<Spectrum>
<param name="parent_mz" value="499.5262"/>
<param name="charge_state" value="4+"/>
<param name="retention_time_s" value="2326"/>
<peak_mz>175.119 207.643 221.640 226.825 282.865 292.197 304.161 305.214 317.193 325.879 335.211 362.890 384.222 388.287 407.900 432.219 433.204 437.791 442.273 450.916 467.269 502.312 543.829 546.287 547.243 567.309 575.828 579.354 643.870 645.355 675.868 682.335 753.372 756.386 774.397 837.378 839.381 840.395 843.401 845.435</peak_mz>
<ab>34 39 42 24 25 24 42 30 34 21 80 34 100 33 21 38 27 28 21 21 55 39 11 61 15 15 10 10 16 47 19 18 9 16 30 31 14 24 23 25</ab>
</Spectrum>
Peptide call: [TMTpro]-HK[TMTpro]EM[Oxidation]AEVLEER
Estimated probability: 0.99
Next best: none
Modifications: a TMTpro tag on the N-terminus, a TMTpro tag on K2 and oxidation on M4
Chemical formula: C73[13C]14H145N19[15N]4O27S
Precursor mass error: +0.2 ppm
Explained intensity: 59%
Order taken from the database: none
Marked peaks: 175.119 (y1), 304.161 (y2), 433.204 (y3), 546.287 (y4), 645.355 (y5), 774.397 (y6), 845.435 (y7), 442.273 (b1), 221.640 (b1²⁺), 437.791 (b2²⁺), 292.197 (b2³⁺), 502.312 (b3²⁺), 335.211 (b3³⁺), 575.828 (b4²⁺), 384.222 (b4³⁺), 407.900 (b5³⁺), 675.868 (b6²⁺), 450.916 (b6³⁺), 756.386 (y6-H2O), 305.214 (intact tag)

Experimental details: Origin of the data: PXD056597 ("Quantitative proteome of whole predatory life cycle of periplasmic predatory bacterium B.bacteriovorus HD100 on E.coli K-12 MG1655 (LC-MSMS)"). Taxonomy: Bdellovibrio bacteriovorus HD100. Recorded for this sample: strain: HD100 and K-12 MG1655; material: cell pellet; genotype: wild type; medium: Ca/HEPES buffer. The protease used was trypsin. Which instrument? Orbitrap Fusion Lumos.